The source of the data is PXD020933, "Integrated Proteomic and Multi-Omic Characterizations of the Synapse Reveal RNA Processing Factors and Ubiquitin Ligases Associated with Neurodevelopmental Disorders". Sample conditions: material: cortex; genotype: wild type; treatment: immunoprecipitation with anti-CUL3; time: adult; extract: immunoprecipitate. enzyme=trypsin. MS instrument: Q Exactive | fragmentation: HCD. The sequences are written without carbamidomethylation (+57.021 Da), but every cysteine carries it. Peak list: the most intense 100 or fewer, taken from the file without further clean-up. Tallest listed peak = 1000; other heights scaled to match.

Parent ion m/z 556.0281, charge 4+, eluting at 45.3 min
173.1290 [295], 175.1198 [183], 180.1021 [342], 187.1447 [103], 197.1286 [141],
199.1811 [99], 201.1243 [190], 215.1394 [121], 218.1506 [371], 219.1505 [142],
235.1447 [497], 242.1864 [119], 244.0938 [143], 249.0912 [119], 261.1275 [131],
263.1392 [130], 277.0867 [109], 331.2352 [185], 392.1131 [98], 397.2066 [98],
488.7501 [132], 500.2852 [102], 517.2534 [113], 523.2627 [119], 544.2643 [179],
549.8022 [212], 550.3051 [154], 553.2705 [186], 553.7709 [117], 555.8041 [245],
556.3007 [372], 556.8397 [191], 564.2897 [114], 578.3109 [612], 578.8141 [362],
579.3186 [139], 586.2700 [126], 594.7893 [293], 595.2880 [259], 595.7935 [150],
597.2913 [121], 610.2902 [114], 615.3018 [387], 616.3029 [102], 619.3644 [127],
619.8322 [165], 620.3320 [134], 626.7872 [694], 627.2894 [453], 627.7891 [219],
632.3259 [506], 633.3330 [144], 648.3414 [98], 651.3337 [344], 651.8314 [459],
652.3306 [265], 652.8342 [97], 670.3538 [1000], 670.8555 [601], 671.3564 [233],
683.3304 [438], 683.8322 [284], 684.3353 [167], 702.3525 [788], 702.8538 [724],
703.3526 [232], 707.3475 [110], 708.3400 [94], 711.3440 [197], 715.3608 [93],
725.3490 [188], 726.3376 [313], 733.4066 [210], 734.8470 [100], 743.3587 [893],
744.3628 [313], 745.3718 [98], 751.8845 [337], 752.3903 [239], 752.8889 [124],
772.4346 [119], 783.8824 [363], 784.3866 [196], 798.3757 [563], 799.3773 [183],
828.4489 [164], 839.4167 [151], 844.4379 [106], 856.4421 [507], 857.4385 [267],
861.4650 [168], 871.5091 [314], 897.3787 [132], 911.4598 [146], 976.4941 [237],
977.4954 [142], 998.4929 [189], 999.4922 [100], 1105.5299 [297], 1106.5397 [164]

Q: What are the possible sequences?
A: KLEEDQIIM[+15.9949]EDQNCKLAK (99%)

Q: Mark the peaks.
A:
218.1506,y(2)
331.2352,y(3)
619.3644,y(5)
733.4066,y(6)
861.4650,y(7)
976.4941,y(8)
488.7501,y(8)++
1105.5299,y(9)
553.2705,y(9)++
626.7872,y(10)++
683.3304,y(11)++
242.1864,b(2)
615.3018,b(5)
743.3587,b(6)
856.4421,b(7)
201.1243,y(2)-NH3
844.4379,y(7)-NH3
544.2643,y(9)-H2O++
594.7893,y(10)-CH4SO++
651.3337,y(11)-CH4SO++
597.2913,b(5)-H2O
725.3490,b(6)-H2O
726.3376,b(6)-NH3
839.4167,b(7)-NH3
715.3608,a(6)
828.4489,a(7)
392.1131,internal M[+15.9949]ED
553.7709,y(9)++ isotope
595.2880,y(10)-CH4SO++ isotope
595.7935,y(10)-CH4SO++ 2nd isotope
616.3029,b(5) isotope
627.2894,y(10)++ isotope
627.7891,y(10)++ 2nd isotope
651.8314,y(11)-CH4SO++ isotope
652.3306,y(11)-CH4SO++ 2nd isotope
652.8342,y(11)-CH4SO++ 3rd isotope
683.8322,y(11)++ isotope
684.3353,y(11)++ 2nd isotope
744.3628,b(6) isotope
745.3718,b(6) 2nd isotope
857.4385,b(7) isotope
977.4954,y(8) isotope
1106.5397,y(9) isotope